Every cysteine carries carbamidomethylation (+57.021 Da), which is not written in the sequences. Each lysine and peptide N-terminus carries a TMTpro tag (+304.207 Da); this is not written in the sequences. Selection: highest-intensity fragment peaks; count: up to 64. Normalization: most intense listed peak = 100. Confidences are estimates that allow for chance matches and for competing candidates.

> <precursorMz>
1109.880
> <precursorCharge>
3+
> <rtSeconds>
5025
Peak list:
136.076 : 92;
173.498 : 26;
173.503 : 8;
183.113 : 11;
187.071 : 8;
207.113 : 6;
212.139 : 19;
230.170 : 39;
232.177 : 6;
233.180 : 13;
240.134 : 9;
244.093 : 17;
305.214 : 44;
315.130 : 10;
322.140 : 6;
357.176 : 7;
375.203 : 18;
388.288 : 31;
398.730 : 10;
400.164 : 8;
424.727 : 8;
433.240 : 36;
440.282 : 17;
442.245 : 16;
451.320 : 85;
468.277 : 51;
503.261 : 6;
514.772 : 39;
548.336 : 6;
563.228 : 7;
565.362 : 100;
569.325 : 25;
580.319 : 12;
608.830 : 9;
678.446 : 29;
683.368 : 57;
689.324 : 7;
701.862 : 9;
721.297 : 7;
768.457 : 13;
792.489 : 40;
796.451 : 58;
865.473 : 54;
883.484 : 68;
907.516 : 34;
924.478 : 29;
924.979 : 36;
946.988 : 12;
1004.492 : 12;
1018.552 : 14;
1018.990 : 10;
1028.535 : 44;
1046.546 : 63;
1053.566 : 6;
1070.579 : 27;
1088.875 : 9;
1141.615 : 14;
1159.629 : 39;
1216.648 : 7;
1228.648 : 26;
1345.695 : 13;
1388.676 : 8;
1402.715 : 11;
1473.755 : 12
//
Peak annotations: 451.320 (y1); 565.362 (y2); 678.446 (y3); 792.489 (y4); 907.516 (y5); 1070.579 (y6); 1141.615 (y7); 1228.648 (y8); 1388.676 (y9); 468.277 (b1); 569.325 (b2); 683.368 (b3); 796.451 (b4); 883.484 (b5); 1046.546 (b6); 1159.629 (b7); 1216.648 (b8); 1345.695 (b9); 1402.715 (b10); 1473.755 (b11); 548.336 (y2-NH3); 865.473 (b5-H2O); 1028.535 (b6-H2O); 440.282 (a1); 768.457 (a4); 1018.552 (a6); 187.071 (internal-GE); 244.093 (internal-GEG); 315.130 (internal-GEGA); 322.140 (internal-SAY); 357.176 (internal-IGEG); 136.076 (imm. Y); 305.214 (cleaved tag)
Hits:
* YTNLSYIGEGAYGM(ox)VCSAYDNLNK	99%
PTMs: oxidation on M14 | Elemental formula: C134[13C]14H225N31[15N]4O47S2 | Matched intensity: 70% | Taxon: Rattus norvegicus

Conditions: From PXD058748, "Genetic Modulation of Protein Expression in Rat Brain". The analysed material came from Rattus norvegicus. Conditions of this sample: material: whole brain. The peptides come from proteins digested with trypsin. MS2 spectra: HCD, acquired on Orbitrap Fusion.